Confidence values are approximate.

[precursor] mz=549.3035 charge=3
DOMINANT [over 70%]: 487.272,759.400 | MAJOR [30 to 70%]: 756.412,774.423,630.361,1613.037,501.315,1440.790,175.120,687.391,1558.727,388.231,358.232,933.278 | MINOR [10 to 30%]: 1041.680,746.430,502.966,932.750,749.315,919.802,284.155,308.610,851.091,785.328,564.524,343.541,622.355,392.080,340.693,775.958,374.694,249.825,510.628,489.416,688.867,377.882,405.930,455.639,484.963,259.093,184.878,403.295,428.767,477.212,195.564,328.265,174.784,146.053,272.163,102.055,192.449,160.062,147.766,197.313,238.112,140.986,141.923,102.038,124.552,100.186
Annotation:
* 175.120 = y1 +R
* 388.231 = y3 +VN
* 501.315 = y4 +L
* 630.361 = y5 +E
* 759.400 = y6 +E
* 358.232 = b1 +[+229.1629]-Q
* 487.272 = b2 +E
* 687.391 = b4 +IS
* 774.423 = b5 +S
* 756.412 = b5-H2O
* 746.430 = a5
* 102.055 = imm. E
Call: [+229.1629]-QEISSIEELVNR (0.99)
Modifications: a TMT 6/10/11-plex tag on the N-terminus; Molecular formula: C67[13C]4H121N18[15N]O25; Bond coverage: 9 of 11; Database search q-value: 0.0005; Observed mass: 1644.889 Da

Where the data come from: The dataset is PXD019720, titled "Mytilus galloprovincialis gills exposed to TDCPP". The specimen is from Mytilus galloprovincialis. The sample: run type: fraction series; material: gills; mixed conditions: control, solvent control (acetone) and TDCPP 10 µg/L at 7 and 28 days; extract: high pH reversed-phase peptide fraction; fraction: fraction 3. Enzyme: trypsin. The mass spectrometer was LTQ Orbitrap Elite.